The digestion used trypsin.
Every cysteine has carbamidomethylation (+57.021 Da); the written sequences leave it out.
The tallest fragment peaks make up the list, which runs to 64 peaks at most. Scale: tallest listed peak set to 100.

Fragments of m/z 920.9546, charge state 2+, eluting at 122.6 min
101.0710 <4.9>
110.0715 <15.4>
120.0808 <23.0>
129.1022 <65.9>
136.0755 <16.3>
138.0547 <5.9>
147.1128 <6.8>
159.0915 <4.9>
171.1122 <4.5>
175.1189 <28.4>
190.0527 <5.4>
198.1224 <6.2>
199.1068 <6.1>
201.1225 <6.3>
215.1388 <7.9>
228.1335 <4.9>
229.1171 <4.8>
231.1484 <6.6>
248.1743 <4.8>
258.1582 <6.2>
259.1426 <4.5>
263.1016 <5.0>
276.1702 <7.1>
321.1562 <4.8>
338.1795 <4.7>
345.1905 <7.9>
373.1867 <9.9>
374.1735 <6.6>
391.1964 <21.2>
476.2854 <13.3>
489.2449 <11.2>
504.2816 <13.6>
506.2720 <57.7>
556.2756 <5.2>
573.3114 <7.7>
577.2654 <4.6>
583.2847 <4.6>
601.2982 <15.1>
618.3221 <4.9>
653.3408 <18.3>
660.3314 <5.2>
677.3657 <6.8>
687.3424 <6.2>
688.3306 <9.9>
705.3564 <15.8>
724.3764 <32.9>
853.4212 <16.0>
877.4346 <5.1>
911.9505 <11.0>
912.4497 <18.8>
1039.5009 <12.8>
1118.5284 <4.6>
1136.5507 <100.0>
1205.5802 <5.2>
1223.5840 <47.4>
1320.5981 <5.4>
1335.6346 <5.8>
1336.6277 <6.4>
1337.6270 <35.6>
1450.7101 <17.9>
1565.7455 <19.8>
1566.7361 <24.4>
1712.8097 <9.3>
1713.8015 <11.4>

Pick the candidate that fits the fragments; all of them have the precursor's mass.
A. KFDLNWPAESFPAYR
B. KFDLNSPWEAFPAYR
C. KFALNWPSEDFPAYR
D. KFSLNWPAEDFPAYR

Chosen: B (KFDLNSPWEAFPAYR).

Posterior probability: 99%
Fragment assignments: 120.0808 (Imm-F); 136.0755 (Imm-Y); 159.0915 (Imm-W); 175.1189 (y1); 201.1225 (int DL-CO); 228.1335 (int LN); 229.1171 (int DL); 248.1743 (a2); 258.1582 (b2-H2O); 259.1426 (b2-NH3); 263.1016 (int FD); 276.1702 (b2); 321.1562 (y2-NH3); 338.1795 (y2); 373.1867 (b3-H2O); 374.1735 (b3-NH3); 391.1964 (b3); 476.2854 (a4); 489.2449 (y4-NH3); 504.2816 (b4); 506.2720 (y4); 601.2982 (b5-NH3); 618.3221 (b5); 653.3408 (y5); 677.3657 (a6); 687.3424 (b6-H2O); 688.3306 (b6-NH3); 705.3564 (b6); 724.3764 (y6); 853.4212 (y7); 911.9505 (parent-H2O^2+); 912.4497 (parent-NH3^2+); 1039.5009 (y8); 1136.5507 (y9); 1205.5802 (y10-H2O); 1223.5840 (y10); 1320.5981 (y11-NH3); 1335.6346 (b11); 1336.6277 (b11 isotope); 1337.6270 (y11); 1450.7101 (y12); 1565.7455 (y13); 1566.7361 (y13 isotope); 1712.8097 (y14); 1713.8015 (y14 isotope)